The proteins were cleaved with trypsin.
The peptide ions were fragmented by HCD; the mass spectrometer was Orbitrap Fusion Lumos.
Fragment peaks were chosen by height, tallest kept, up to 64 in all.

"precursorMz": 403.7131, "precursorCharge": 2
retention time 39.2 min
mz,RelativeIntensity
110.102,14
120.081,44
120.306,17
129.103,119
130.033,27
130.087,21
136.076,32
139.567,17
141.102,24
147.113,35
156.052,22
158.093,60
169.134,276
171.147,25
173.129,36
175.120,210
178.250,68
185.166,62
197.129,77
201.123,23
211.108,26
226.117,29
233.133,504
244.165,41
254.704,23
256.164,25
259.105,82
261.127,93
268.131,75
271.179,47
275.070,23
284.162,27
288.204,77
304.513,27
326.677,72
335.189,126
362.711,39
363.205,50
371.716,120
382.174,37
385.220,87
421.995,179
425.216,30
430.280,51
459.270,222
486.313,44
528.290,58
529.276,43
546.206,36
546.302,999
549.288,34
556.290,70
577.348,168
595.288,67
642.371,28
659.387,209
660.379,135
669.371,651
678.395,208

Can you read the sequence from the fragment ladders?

Precursor m/z 403.7131 at 2+ works out to 805.412 Da neutral mass.

y-ion series, C-terminus onward, starting at 19.018 (water plus a proton):
y1 175.120: +156.102 = R
y2 288.204: +113.084 = L/I
y4 459.270: +171.066 = possibly G + N (order not shown)
y5 546.302: +87.032 = S
y6 659.387: +113.085 = L/I
Remaining mass between the last y ion and MH+: 147.03 = M(+15.99)

Reading, N- to C-terminus: M[+15.9949]LS(171.066 Da)LR (unresolved stretches are given as masses). L is written for L/I.

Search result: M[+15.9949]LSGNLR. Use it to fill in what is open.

Gap 171.066 -> GN (171.064)
The whole peptide comes to 805.412 Da, against 805.412 measured.

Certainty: confident, 99%
Marked peaks:
y1 175.120
y2 288.204
y4 459.270
y5 546.302
y6 659.387
b2 261.127
y1-NH3 158.093
y2-NH3 271.179
y3-NH3 385.220
y5-H2O 528.290
y5-NH3 529.276
b2-CH4SO 197.129
b3-CH4SO 284.162
a2 233.133
p-CH4SO++ 371.716
int. LS-CO 173.129
int. LS 201.123
int. SGN 259.105